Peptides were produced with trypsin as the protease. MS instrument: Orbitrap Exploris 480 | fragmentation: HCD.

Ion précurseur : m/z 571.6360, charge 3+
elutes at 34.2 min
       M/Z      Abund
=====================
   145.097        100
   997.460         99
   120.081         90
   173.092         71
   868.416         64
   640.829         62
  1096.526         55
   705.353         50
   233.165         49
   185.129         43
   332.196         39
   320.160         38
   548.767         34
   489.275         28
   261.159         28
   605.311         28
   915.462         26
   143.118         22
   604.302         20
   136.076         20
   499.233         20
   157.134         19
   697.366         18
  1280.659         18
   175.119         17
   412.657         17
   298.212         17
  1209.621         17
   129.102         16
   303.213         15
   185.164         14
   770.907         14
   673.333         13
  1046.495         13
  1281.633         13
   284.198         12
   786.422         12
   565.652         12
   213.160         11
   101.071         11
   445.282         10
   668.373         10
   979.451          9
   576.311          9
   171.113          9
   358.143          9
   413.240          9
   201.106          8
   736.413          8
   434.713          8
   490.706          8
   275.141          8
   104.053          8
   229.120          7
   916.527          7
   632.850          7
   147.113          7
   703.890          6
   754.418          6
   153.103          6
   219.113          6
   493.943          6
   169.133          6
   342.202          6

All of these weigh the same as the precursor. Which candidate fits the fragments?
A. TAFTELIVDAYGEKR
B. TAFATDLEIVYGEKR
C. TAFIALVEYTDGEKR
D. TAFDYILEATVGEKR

C
Count of matched b and y ions: 8 for A, 8 for B, 20 for C and 8 for D.

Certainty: 99%
Assignments:
imm F	120.081
imm Y	136.076
a2	145.097
IA-CO internal	157.134
b2	173.092
y1	175.119
IA internal	185.129
LV-CO internal	185.164
LV internal	213.160
AF internal	219.113
VE internal	229.120
FI-CO internal	233.165
FI internal	261.159
ALV internal	284.198
IAL internal	298.212
y2	303.213
b3	320.160
AFI internal	332.196
LVE internal	342.202
ALVE internal	413.240
y7^2+	434.713
FIAL internal	445.282
y4	489.275
y8^2+	499.233
y9^2+	548.767
y5	604.302
y10^2+	605.311
y11^2+	640.829
y12^2+	697.366
y6	705.353
y13^2+	770.907
y7	868.416
y8-H2O	979.451
y8	997.460
y9	1096.526
y10	1209.621
y11	1280.659
b12	1281.633